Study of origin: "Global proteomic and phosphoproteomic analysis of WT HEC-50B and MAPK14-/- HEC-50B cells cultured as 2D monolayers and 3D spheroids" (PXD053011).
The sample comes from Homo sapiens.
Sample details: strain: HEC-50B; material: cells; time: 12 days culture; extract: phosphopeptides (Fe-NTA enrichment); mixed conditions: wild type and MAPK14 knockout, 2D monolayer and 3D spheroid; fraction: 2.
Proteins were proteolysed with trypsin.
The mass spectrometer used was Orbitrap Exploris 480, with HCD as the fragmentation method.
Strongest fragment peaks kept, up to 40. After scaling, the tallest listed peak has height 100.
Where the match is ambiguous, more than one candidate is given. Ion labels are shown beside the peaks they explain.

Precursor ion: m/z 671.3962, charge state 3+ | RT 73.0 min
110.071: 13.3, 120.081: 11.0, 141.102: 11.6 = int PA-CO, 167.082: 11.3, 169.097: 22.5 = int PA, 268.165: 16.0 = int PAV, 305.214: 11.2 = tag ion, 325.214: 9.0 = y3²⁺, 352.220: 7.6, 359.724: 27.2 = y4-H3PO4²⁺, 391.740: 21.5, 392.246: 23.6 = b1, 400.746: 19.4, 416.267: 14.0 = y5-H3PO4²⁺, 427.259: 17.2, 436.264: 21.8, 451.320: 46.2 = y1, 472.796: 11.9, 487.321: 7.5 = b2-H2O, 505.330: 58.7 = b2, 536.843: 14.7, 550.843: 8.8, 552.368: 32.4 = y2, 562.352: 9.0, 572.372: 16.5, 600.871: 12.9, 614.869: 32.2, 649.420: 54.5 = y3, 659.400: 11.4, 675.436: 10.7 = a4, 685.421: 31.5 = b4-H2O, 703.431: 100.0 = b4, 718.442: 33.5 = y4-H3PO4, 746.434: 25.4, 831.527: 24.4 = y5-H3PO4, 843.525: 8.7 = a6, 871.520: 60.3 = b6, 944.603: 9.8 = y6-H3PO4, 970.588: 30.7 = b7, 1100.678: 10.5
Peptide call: (+304.21)-SLPTPAVLLS(+79.97)PTK(+304.21) (secure, 99%)
Modifications: a TMTpro tag on the N-terminus, phosphorylation on S10 and a TMTpro tag on K13
Formula: C77[13C]14H157N16[15N]4O27P
Calculated mass: 2011.1616 Da
Error: +2.6 ppm
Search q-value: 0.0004
Source protein: Palladin (PALLD, Q8WX93)
Protein positions: 632-644
Species: Homo sapiens
Observed mass: 2011.167 Da
Order not fixed by the main ion series: P3-T4, P5-A6, L8-S10